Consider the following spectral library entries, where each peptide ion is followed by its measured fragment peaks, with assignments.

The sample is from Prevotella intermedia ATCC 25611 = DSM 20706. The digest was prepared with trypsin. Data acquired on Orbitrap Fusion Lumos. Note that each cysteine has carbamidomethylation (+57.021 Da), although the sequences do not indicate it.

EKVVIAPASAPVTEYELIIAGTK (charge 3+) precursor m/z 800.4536
129.102 16 y_1-H2O
136.076 23 Imm-Y
141.102 10 internal AP-CO
147.113 12 y_1
169.097 20 internal AP
169.133 57 internal PV-CO
197.128 35 internal PV
203.102 11 internal TE-CO
226.119 9
231.098 22 internal TE
238.119 39 internal PAS-H2O
244.130 11
256.129 19 internal PAS
265.118 12 internal EY-CO
280.166 21 internal PVT-H2O
293.113 19 internal EY
298.176 25 internal PVT
305.182 40 y_3
309.156 22
325.187 17
327.167 26 internal APAS
343.198 22 internal IAGT
376.220 68 y_4
380.193 10
398.204 11
406.198 15 internal YEL
414.235 12
427.219 14 internal PVTE
439.260 19 b_4-NH3
456.282 34 b_4
489.304 74 y_5
519.282 10 internal YELI
527.319 23
569.367 40 b_5
602.388 54 y_6
612.409 10 a_6
636.289 14
640.404 86 b_6
669.358 12
708.394 13 y_13-H2O^2
708.895 14 y_13-H2O^2 iso1
715.472 67 y_7
717.399 23 y_13^2
719.326 12 internal PVTEYE
749.371 10
782.441 9
808.492 19 b_8
832.411 19
844.515 69 y_8
853.478 11
877.515 26 b_9-H2O
895.526 23 b_9
945.494 14
948.551 18 b_10-H2O
966.562 82 b_10
1007.578 96 y_9
1136.620 46 y_10
1162.684 16 b_12
1219.657 8 y_11-H2O
1237.667 100 y_11
1336.734 19 y_12
1392.776 10 b_14
1415.775 9 y_13-H2O
1433.789 58 y_13
Match confidence: good
Could also be: KEVVIAPASAPVTEYELIIAGTK (speculative)

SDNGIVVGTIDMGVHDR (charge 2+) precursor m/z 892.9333
156.703 3
161.080 3
172.072 8 internal NG
175.119 13 y_1
230.077 4 internal DN
240.134 3
270.180 4 internal GIV
285.156 16 internal NGI
287.100 5 internal DNG
290.146 5 y_2
311.099 3
315.094 9
317.109 4 b_3
329.109 4
355.162 4
356.119 7 b_4-H2O
357.104 8 b_4-NH3
367.174 3
367.199 4
374.131 50 b_4
383.155 7
384.226 3 internal NGIV
385.172 3
424.183 6
427.206 8 y_3
428.178 6
441.210 8
442.194 21
452.176 3
459.220 30 a_5
469.204 10 b_5-H2O
470.189 16 b_5-NH3
473.198 3
487.215 22 b_5
513.253 5
526.277 3 y_4
541.263 15
551.247 4
558.289 7 a_6
568.273 7 b_6-H2O
569.258 7 b_6-NH3
583.296 10 y_5
586.284 10 b_6
601.301 3
627.269 3
640.331 3
649.828 4 y_12^2
668.325 4 b_7-NH3
714.336 37 y_6
717.367 3
829.363 19 y_7
829.445 3
875.458 3
926.413 4
942.445 13 y_8
1025.480 6 y_9-H2O
1043.495 18 y_9
1082.509 5 y_10-H2O
1100.515 100 y_10
1182.563 3 y_11-NH3
1199.584 72 y_11
1246.723 3
1281.634 5 y_12-NH3
1298.652 70 y_12
Match confidence: firm